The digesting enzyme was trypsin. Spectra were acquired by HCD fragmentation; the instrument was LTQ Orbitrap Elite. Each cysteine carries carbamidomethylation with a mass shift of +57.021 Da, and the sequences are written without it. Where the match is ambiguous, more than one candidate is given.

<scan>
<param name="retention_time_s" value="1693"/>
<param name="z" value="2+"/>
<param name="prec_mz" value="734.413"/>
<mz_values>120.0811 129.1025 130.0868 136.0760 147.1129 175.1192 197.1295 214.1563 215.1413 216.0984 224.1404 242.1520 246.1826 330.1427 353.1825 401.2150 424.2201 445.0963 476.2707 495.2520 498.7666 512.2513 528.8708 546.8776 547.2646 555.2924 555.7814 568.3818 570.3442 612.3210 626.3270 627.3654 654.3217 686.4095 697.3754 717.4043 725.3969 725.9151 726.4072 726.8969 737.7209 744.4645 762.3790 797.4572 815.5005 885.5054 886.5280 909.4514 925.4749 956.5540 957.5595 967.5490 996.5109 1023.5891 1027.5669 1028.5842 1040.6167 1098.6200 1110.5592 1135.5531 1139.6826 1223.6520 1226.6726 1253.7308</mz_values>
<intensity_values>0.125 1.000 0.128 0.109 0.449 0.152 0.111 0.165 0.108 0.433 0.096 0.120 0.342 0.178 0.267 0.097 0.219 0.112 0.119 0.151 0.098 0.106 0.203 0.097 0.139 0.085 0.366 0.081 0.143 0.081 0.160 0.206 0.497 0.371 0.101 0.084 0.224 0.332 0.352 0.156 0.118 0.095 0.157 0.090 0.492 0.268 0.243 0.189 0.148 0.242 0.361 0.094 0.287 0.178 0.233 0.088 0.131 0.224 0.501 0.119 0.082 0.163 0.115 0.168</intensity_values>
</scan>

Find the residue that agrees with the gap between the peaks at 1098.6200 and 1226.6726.
For a gap of 128.0526, the match is glutamine (Q), with residue mass 128.0586.

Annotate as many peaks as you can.
y(1) 147.11, y(4) 476.27, y(6) 686.41, y(8) 885.51, y(9) 956.55, y(10) 1027.57, y(11) 1098.62, y(12) 1226.67, b(2) 242.15, y(1)-H2O 129.10, y(1)-NH3 130.09, b(2)-H2O 224.14, b(3)-NH3 353.18, b(4)-NH3 424.22, b(5)-NH3 495.25, a(2) 214.16, precursor-H2O^2 725.40

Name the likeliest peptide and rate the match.
#1 QLQAAAAQPITLDK | 99%

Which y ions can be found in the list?
y1, y4, y6, y8, y9, y10, y11 and y12.